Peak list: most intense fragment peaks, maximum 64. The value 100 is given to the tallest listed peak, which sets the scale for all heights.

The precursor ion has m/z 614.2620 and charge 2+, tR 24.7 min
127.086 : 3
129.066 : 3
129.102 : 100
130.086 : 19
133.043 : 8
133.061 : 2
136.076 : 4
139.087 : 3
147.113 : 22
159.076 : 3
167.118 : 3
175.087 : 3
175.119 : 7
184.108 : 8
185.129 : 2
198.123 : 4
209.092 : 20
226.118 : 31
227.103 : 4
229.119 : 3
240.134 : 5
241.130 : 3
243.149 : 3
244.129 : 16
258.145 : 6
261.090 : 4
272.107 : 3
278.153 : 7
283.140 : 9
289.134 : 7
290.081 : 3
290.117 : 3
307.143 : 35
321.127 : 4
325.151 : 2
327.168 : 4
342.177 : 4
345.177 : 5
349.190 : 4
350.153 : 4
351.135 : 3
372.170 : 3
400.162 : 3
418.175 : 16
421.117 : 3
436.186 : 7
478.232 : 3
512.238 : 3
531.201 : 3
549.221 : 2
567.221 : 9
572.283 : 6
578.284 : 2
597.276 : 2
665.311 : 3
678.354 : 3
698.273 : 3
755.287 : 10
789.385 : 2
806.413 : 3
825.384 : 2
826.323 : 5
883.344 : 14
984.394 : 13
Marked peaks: 147.113 [y1 +K], 307.143 [y2 +C(+57.02)], 436.186 [y3 +E], 567.221 [y4 +M], 698.273 [y5 +M], 755.287 [y6 +G], 826.323 [y7 +A], 883.344 [y8 +G], 984.394 [y9 +T], 244.129 [b2 +DK], 345.177 [b3 +T], 129.102 [y1-H2O], 130.086 [y1-NH3], 289.134 [y2-H2O], 290.117 [y2-NH3], 418.175 [y3-H2O], 226.118 [b2-H2O], 227.103 [b2-NH3], 327.168 [b3-H2O], 129.066 [internal GA], 159.076 [internal TG], 261.090 [internal ME], 290.081 [internal EC(+57.02)], 421.117 [internal MEC(+57.02)], 133.043 [imm C(cam)]
Top hit: DKTGAGMMEC(+57.02)K, 0.99
Modifications: carbamidomethylation on C10
Monoisotopic mass: 1226.5094 Da
Explained intensity: 69%
Bond coverage: 9 of 10
Protein match: Elongation factor Ts (tsf, P61339)
Neutral mass: 1226.509 Da
Residues the ladder does not order: D1-K2

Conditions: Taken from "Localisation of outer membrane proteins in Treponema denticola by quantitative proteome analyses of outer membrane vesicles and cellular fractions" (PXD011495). Sample origin: Treponema denticola ATCC 35405. Sample conditions: strain: ATCC 35405. Proteins were digested with trypsin. MS/MS on Q Exactive, fragmentation by HCD.